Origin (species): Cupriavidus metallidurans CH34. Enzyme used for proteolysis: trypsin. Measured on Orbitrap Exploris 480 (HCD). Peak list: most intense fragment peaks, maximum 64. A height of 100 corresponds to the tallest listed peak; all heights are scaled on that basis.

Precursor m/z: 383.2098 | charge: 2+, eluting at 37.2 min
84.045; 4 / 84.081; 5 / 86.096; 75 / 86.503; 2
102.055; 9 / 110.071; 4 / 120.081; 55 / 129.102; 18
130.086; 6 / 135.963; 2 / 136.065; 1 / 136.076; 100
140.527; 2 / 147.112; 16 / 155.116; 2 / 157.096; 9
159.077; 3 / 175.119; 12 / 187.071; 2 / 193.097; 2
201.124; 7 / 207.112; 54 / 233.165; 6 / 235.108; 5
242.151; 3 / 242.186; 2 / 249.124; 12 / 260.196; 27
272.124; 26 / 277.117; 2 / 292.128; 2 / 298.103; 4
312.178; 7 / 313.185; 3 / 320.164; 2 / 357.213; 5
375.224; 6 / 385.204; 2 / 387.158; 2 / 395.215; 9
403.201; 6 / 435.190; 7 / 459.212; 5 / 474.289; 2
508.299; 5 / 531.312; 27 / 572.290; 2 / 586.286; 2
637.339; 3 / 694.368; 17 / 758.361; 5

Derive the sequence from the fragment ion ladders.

Converting the precursor at m/z 383.2098 (2+) to neutral mass gives 764.405 Da.

The y ladder begins at 19.018 (water plus a proton) and is read from the C-terminus:
y1 147.112: +128.094 = K
y2 260.196: +113.084 = L/I
y3 375.224: +115.028 = D
y4 474.289: +99.065 = V
y5 531.312: +57.023 = G
y6 694.368: +163.056 = Y
Intact peptide (MH+) less the final y ion: 71.04 = A

Series: b; read from: N-terminus; start: a proton (1.007):
b2 235.108: +234.101 = a mass that would fit A + Y, or F + S, or H + P
b3 292.128: +57.020 = G

Peptide matched to the spectrum: AYGVDIK, computed mass 764.407 Da. These steps cannot tell L from I.

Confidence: confident, 99%
Explained peaks: [(84.081, "imm(K-NH3)"), (86.096, "imm(L/I)"), (129.102, "y1-H2O"), (130.086, "y1-NH3"), (136.076, "imm(Y)"), (147.112, "y1"), (157.096, "int. GV"), (207.112, "a2"), (235.108, "b2"), (242.186, "y2-H2O"), (260.196, "y2"), (272.124, "int. GVD"), (292.128, "b3"), (357.213, "y3-H2O"), (375.224, "y3"), (385.204, "int. GVDI"), (474.289, "y4"), (531.312, "y5"), (694.368, "y6")]